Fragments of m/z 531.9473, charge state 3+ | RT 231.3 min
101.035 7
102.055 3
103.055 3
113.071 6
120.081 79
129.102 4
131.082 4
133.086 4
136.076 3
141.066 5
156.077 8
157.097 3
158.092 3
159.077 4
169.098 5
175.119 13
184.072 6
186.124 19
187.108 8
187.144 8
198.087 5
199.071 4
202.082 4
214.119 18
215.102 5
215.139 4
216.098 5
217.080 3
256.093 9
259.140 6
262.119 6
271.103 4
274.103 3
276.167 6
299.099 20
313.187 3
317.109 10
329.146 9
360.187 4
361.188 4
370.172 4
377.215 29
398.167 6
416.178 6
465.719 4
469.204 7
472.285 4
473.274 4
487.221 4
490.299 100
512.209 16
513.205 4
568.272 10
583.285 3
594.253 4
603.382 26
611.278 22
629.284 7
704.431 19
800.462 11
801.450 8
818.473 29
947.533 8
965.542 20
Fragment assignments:
y1	175.119
y2	276.167
y3	377.215
y4	490.299
y5	603.382
y6	704.431
y7	818.473
y8	965.542
b1	101.035
b2	202.082
b3	317.109
b4	416.178
b6	629.284
y1-NH3	158.092
y2-NH3	259.140
y3-NH3	360.187
y4-H2O	472.285
y4-NH3	473.274
y7-H2O	800.462
y7-NH3	801.450
y8-H2O	947.533
b2-H2O	184.072
b3-H2O	299.099
b4-H2O	398.167
b5-H2O	512.209
b6-H2O	611.278
internal-VN-CO	186.124
internal-DV-CO	187.108
internal-TI-CO	187.144
internal-NT-H2O	198.087
internal-TD-H2O	199.071
internal-VN	214.119
internal-DV	215.102
internal-TI	215.139
internal-NT	216.098
internal-TD	217.080
internal-FN	262.119
internal-VNV	313.187
internal-DVN	329.146
internal-NVF	361.188
imm. F	120.081
Possible sequences: {"(carb)-GTDVNVFNTILTTR": 0.99}
Error: +2.7 ppm; Share of listed intensity explained: 84%; Source protein: Annexin A1 (ANXA1, P04083); Taxon: Homo sapiens

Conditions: Sample from Homo sapiens. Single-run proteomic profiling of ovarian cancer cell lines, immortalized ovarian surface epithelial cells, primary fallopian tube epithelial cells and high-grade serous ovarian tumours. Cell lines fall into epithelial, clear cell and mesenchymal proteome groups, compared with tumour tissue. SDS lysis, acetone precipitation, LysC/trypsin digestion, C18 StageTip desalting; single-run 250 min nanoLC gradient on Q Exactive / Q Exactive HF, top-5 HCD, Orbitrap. Sample conditions: material: cell line; strain: TOV112D. The protein sample was treated with trypsin for digestion. Fragmentation method: HCD.